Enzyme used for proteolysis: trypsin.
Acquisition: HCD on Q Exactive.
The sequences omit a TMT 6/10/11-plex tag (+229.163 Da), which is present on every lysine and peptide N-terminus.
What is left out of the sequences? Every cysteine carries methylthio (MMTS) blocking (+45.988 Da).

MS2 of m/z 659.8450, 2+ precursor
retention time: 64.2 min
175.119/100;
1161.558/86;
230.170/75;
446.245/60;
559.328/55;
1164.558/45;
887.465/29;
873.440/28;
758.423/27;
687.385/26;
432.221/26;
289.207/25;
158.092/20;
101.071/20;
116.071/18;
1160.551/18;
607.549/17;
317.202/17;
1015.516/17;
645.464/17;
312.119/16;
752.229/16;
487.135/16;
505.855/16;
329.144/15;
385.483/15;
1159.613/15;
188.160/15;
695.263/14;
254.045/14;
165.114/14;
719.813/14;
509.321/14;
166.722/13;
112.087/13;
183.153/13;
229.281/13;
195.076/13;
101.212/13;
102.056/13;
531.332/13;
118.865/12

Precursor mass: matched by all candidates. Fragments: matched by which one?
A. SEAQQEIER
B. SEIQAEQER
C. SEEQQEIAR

Candidate B, SEIQAEQER. Matches among the b and y ions: 5 for A, 10 for B and 4 for C.

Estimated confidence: 99%
Annotation: 175.119 = y1; 230.170 = cleaved tag; 446.245 = b2; 559.328 = b3; 887.465 = b6; 873.440 = y7; 758.423 = b5; 687.385 = b4; 432.221 = y3; 289.207 = a1; 158.092 = y1-NH3; 101.071 = immonium Q; 317.202 = b1; 1015.516 = b7; 329.144 = int QAE; 112.087 = immonium R-NH3; 102.056 = immonium E; 531.332 = a3